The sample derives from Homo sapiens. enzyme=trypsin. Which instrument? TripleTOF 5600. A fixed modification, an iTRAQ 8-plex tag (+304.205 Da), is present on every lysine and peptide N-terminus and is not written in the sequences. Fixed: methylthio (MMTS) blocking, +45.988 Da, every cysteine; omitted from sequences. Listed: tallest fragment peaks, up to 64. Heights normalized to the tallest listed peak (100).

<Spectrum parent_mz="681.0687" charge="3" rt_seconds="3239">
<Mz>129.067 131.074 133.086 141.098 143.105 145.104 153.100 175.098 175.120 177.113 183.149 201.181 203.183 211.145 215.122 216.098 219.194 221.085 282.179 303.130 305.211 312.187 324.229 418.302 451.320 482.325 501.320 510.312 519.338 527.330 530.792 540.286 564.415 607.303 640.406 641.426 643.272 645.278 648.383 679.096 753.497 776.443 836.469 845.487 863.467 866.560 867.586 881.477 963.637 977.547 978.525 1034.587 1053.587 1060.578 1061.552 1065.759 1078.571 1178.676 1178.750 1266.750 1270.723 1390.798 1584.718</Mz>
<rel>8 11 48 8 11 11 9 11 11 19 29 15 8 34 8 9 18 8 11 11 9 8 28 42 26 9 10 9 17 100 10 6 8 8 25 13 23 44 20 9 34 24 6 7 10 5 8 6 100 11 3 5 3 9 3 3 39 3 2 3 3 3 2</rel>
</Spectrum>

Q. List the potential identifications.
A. LTEQSNTPLLLPLAAR, probability 99%

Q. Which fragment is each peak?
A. 175.12: y1, 183.15: int(PL-CO), 211.15: int(PL), 216.10: int(QS), 282.18: int(PLA), 303.13: int(SNT), 305.21: intact tag, 324.23: int(PLL), 418.30: b1, 482.33: y9++, 510.31: y5-NH3, 519.34: b2, 527.33: y5, 640.41: y6, 648.38: b3, 753.50: y7, 776.44: b4, 863.47: b5, 963.64: y9, 1060.58: b7-H2O, 1061.55: b7-NH3, 1078.57: b7

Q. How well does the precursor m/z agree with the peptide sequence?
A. Calculation gives m/z 681.0701, hence an error of -2.1 ppm.